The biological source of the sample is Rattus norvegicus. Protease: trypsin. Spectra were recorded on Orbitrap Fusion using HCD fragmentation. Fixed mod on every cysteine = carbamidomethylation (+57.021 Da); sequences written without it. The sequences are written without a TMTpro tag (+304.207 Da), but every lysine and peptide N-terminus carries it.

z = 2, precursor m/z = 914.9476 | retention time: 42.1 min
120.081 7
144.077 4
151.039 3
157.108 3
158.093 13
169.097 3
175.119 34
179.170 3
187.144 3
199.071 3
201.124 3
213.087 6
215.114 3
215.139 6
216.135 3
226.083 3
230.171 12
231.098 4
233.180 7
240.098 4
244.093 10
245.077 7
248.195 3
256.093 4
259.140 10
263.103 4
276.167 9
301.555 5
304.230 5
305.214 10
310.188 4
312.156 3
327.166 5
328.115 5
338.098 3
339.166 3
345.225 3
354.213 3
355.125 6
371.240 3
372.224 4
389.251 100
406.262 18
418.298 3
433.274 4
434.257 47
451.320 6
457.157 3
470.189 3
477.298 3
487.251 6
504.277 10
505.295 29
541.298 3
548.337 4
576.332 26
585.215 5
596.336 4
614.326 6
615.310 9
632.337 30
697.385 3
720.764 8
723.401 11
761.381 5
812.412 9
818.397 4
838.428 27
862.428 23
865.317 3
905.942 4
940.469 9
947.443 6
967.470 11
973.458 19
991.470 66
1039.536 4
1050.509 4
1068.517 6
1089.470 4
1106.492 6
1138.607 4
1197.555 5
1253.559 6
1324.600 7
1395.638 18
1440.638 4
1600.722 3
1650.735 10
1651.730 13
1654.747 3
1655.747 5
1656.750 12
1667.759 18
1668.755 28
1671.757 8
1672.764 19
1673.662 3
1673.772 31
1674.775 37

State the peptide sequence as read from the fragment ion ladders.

Precursor neutral mass is 1827.881 Da (m/z 914.9476, charge state 2+).

From a start of water plus a proton (19.018), the y ions read from the C-terminal end:
y1 175.119: +156.101 = R
y2 276.167: +101.048 = T
y3 389.251: +113.084 = L/I
y4 504.277: +115.026 = D
y5 632.337: +128.060 = Q
y6 761.381: +129.044 = E
y7 862.428: +101.047 = T
y8 991.470: +129.042 = E
y9 1106.492: +115.022 = D
y10 1253.559: +147.067 = F
y11 1324.600: +71.041 = A
y12 1395.638: +71.038 = A
Subtracting the last y ion from MH+: 433.25 = E with the terminal +304.21

b ladder from the N-terminus, baseline proton = 1.007:
b1 434.257: +433.250 = E with the terminal +304.21
b2 505.295: +71.038 = A
b3 576.332: +71.037 = A
b4 723.401: +147.069 = F
b5 838.428: +115.027 = D
b6 967.470: +129.042 = E
b7 1068.517: +101.047 = T
b8 1197.555: +129.038 = E
b10 1440.638: +243.083 = a gap, perhaps D + Q, or E + N, or G + W
Remaining mass between the last b ion and MH+ - H2O: 370.24 = an unassigned stretch

The matching sequence is EAAFDETEQDLTR, which has a calculated mass of 1827.881 Da. The ladders do not distinguish L from I.

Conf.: 99%
Fragment annotation:
120.081	Imm-F
157.108	y1-H2O
158.093	y1-NH3
175.119	y1
187.144	internal LT-CO
213.087	internal ET-H2O
215.139	internal LT
231.098	internal ET
244.093	internal QD
245.077	internal DE
259.140	y2-NH3
263.103	internal FD
276.167	y2
305.214	cleaved tag
371.240	y3-H2O
372.224	y3-NH3
389.251	y3
406.262	a1
434.257	b1
477.298	a2
487.251	y4-NH3
504.277	y4
505.295	b2
548.337	a3
576.332	b3
614.326	y5-H2O
615.310	y5-NH3
632.337	y5
723.401	b4
761.381	y6
838.428	b5
862.428	y7
905.942	precursor-H2O++
967.470	b6
973.458	y8-H2O
991.470	y8
1050.509	b7-H2O
1068.517	b7
1089.470	y9-NH3
1106.492	y9
1197.555	b8
1253.559	y10
1324.600	y11
1395.638	y12
1440.638	b10